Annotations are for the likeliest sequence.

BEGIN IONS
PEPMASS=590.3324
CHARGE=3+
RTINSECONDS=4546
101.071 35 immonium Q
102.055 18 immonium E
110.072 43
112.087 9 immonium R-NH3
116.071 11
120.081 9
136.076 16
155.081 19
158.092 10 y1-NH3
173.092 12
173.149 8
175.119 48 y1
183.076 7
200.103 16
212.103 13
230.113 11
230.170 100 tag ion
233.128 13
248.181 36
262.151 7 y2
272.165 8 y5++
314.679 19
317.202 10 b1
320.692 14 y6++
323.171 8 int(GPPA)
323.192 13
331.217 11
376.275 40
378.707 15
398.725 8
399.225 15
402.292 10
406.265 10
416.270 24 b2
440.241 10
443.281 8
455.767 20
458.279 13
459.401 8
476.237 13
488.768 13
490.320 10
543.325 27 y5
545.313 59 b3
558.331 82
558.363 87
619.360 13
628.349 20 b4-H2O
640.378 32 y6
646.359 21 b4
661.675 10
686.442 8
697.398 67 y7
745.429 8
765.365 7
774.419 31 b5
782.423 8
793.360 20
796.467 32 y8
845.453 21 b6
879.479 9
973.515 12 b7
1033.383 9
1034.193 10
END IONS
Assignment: (tmt)-SVETQAQVGPPALSR (0.99)
Monoisotopic mass: 1767.9682 Da; Cleavages seen: 12 of 14; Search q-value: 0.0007

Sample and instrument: The sample was prepared from Mus musculus. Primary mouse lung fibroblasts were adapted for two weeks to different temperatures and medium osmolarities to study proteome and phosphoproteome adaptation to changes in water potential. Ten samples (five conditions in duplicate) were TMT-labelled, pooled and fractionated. Sample conditions: material: primary lung fibroblasts; tmt channels: control, hypoosmotic, hyperosmotic, low temperature, high temperature (duplicates) mixed in one run. Protein digestion was performed with trypsin. Fragmentation by HCD; spectra measured on Q Exactive.